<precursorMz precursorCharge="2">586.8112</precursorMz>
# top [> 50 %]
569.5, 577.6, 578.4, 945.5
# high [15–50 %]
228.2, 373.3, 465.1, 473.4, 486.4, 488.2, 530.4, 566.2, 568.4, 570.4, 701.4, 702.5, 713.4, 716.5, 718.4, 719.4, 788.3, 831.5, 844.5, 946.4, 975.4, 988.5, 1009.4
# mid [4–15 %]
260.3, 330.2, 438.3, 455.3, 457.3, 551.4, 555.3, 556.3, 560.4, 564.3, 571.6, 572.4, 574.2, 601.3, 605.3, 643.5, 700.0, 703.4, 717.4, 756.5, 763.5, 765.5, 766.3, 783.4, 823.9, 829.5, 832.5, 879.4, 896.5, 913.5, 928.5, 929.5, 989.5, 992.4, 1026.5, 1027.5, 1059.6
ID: LNNDDDILIK
Reliability: firm
PTMs: none
Calculated monoisotopic mass: 1171.6085 Da
Matched intensity: 37%
Bonds covered: 9 of 9
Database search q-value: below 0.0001
Residues the ladder does not order: none
Peaks accounted for: 228.2 = b2; 260.3 = y2; 373.3 = y3; 457.3 = b4; 473.4 = y8^2+; 486.4 = y4; 530.4 = y9^2+; 572.4 = b5; 577.6 = precursor-18^2+; 601.3 = y5; 716.5 = y6; 717.4 = y6 isotope; 783.4 = b7-17; 831.5 = y7; 832.5 = y7 isotope; 896.5 = b8-17; 913.5 = b8; 928.5 = y8-17; 945.5 = y8; 946.4 = y8 isotope; 1026.5 = b9; 1027.5 = b9 isotope; 1059.6 = y9

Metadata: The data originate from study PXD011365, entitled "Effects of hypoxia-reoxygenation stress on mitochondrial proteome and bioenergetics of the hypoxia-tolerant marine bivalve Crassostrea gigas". The sample material stems from Magallana gigas. Conditions of this sample: material: gill mitochondria; extract: phosphoprotein-enriched mitochondrial proteins. Digestion: trypsin. The fragment scans are low resolution (about ±0.5 m/z).